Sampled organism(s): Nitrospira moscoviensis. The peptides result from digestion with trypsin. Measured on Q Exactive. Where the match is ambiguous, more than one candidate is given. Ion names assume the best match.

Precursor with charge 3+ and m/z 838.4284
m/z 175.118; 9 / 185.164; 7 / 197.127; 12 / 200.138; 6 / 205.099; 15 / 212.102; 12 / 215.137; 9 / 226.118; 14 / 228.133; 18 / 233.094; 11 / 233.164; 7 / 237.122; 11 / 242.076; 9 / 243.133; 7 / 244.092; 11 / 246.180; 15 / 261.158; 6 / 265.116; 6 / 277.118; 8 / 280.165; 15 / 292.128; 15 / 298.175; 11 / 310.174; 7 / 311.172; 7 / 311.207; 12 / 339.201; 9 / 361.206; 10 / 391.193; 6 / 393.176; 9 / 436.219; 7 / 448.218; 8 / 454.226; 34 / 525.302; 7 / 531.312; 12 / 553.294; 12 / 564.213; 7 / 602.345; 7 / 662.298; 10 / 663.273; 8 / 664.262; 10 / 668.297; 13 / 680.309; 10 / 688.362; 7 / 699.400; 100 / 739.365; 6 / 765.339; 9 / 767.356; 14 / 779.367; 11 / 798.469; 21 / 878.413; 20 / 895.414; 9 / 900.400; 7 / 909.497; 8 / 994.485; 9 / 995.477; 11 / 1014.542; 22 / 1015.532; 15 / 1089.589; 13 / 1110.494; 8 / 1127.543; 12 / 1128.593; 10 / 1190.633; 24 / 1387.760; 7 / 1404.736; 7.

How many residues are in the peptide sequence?
It contains 23 residues.

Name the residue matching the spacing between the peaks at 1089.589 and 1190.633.
Here the gap is 101.044, a match for threonine (T) with its residue mass of 101.048.

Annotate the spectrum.
246.18 is y2 +VK, 361.21 is y3 +D, 531.31 is y5 +GI, 602.35 is y6 +A, 699.40 is y7 +P, 798.47 is y8 +V, 1089.59 is y10 +YQ, 1190.63 is y11 +T, 233.09 is b2 +TM, 680.31 is b6, 900.40 is b8 +GY, 909.50 is y9-NH3, 1015.53 is y19-NH3++, 564.21 is b5-NH3, 662.30 is b6-H2O, 663.27 is b6-NH3, 1110.49 is b10-NH3, 205.10 is a2, 292.13 is a3, 197.13 is internal PV, 200.14 is internal IN-CO, 212.10 is internal NP, 226.12 is internal PAG, 228.13 is internal IN, 237.12 is internal TY-CO, 265.12 is internal TY, 280.17 is internal PVT-H2O, 298.18 is internal PVT, 311.17 is internal NPV, 339.20 is internal PAGI, 391.19 is internal YIN, 393.18 is internal TYQ, 448.22 is internal SFNV, 454.23 is internal PAGID, 553.29 is internal PAGIDV, 688.36 is internal PVTYQV

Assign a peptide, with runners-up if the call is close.
TMSFNVGYINPVTYQVPAGIDVK
Match confidence: 99%

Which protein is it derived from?
Large ribosomal subunit protein uL6 (rplF, A0A0K2G9V7), residues 102 to 124.

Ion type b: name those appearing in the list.
b2, b6 and b8.

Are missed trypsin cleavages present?
No site was missed.